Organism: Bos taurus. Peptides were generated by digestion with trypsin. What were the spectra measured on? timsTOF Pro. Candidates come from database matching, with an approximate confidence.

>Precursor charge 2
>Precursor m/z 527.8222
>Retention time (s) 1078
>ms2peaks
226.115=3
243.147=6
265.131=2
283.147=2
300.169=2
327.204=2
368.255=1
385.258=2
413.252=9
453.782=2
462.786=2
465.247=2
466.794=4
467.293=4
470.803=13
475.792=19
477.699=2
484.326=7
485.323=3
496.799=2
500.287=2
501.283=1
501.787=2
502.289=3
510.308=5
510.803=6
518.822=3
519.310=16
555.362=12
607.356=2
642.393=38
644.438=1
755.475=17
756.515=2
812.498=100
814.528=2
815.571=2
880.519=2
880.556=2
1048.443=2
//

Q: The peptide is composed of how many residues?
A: Its length is 10 residues.

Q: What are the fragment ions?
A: 226.115: b2-NH3, 243.147: b2, 300.169: b3, 385.258: a4, 413.252: b4, 467.293: y4-NH3, 470.803: y9++, 484.326: y4, 500.287: b5, 518.822: prec-H2O++, 519.310: prec-NH3++, 555.362: y5, 642.393: y6, 755.475: y7, 812.498: y8, 880.519: b9

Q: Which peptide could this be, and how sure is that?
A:
1. NKGLSAPIVR - secure, 99%

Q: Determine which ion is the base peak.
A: The signal at m/z 812.498 corresponds to y8, namely the last 8 residues (GLSAPIVR), charge 1+.

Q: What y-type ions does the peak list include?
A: y4, y5, y6, y7, y8 and y9.

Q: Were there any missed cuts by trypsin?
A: Yes, 1: after K2.

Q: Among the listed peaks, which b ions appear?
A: b2, b3, b4, b5 and b9.